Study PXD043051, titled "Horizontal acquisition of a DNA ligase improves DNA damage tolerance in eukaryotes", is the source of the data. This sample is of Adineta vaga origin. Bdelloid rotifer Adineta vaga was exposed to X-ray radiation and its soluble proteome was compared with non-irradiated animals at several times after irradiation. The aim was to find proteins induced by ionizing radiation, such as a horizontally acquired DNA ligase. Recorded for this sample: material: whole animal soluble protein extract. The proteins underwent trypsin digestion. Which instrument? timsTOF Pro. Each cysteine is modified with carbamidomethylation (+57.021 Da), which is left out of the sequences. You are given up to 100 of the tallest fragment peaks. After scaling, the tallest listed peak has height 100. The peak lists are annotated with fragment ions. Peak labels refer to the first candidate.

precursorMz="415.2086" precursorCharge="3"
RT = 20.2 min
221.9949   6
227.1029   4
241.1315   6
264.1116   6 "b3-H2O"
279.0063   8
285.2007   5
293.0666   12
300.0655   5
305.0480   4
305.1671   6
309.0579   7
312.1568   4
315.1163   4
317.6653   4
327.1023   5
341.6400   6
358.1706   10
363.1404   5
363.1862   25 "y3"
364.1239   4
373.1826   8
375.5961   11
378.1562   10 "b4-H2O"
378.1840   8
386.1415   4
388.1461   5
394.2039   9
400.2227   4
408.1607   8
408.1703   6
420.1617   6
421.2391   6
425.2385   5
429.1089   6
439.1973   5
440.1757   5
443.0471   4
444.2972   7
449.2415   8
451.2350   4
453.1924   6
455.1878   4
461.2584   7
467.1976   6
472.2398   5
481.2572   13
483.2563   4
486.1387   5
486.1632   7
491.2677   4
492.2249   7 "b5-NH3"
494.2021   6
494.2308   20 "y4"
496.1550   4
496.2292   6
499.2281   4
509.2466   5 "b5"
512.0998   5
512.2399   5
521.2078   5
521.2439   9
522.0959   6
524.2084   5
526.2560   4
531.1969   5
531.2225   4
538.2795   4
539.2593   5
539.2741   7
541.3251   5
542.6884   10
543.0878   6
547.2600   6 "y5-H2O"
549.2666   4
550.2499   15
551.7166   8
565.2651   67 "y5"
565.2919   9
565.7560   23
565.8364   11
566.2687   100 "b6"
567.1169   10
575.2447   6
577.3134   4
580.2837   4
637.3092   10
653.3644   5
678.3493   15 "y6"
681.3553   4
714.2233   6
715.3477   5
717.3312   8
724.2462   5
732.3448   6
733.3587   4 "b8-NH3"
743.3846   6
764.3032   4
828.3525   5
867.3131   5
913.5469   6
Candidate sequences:
1. GSHNIGIAMDTK	almost certain, 99%
Mods: none; Formula: C51H86N16O18S; Theoretical neutral mass: 1242.6027 Da; Precursor error: +1.0 ppm; Bond coverage: 5 of 11; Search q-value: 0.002; Observed mass: 1242.604 Da; Stretches of unproven order: G1-I5, D10-K12